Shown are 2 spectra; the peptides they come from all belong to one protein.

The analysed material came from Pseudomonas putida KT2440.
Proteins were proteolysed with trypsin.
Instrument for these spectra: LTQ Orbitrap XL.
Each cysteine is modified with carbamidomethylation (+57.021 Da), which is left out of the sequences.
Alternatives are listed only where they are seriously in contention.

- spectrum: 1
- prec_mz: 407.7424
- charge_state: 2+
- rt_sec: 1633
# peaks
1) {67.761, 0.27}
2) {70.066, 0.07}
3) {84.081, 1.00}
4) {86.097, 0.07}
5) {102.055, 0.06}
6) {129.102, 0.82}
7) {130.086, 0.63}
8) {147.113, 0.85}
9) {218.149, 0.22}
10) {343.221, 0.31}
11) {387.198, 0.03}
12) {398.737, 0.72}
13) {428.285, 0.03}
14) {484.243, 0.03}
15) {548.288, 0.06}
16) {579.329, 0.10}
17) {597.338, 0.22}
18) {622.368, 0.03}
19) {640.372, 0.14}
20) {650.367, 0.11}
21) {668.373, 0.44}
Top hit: ETRPLAK [0.99]
Fragment matches:
m/z 70.066: imm(P)
m/z 84.081: imm(K-NH3)
m/z 86.097: imm(L/I)
m/z 102.055: a(1)
m/z 129.102: y(1)-H2O
m/z 130.086: y(1)-NH3
m/z 147.113: y(1)
m/z 218.149: y(2)
m/z 343.221: y(6)++
m/z 387.198: b(3)
m/z 398.737: parent-H2O++
m/z 428.285: y(4)
m/z 579.329: b(5)-H2O
m/z 597.338: b(5)
m/z 650.367: b(6)-H2O
m/z 668.373: b(6)

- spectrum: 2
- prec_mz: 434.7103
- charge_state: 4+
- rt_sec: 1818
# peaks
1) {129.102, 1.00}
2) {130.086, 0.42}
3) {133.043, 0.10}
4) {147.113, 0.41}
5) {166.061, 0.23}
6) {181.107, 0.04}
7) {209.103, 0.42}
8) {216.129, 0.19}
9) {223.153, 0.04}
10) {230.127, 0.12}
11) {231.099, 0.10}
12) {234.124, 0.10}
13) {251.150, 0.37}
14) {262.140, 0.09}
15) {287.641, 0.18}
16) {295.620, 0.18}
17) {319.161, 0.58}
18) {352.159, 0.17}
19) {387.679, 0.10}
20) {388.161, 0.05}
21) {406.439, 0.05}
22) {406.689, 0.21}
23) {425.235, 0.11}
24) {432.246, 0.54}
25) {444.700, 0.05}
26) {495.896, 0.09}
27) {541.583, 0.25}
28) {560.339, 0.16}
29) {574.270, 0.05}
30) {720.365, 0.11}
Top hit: LHAHDEANQCKIGDK [0.99]
Fragment matches:
m/z 129.102: y(1)-H2O
m/z 130.086: y(1)-NH3
m/z 133.043: imm(C(cam))
m/z 147.113: y(1)
m/z 181.107: internal-HA-CO
m/z 209.103: internal-HA
m/z 223.153: a(2)
m/z 230.127: b(4)++
m/z 251.150: b(2)
m/z 262.140: y(2)
m/z 287.641: b(5)++
m/z 319.161: y(3)
m/z 352.159: b(6)++
m/z 387.679: b(7)++
m/z 406.439: y(14)++++
m/z 432.246: y(4)
m/z 444.700: b(8)++
m/z 495.896: y(13)+++
m/z 541.583: y(14)+++
m/z 560.339: y(5)
m/z 574.270: b(5)
m/z 720.365: y(6)

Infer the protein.
Small ribosomal subunit protein uS17 (rpsQ, Q88QM6).

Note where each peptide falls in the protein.
LHAHDEANQCKIGDK (47-61), ETRPLAK (66-72).

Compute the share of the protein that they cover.
22 of 88 residues (25%).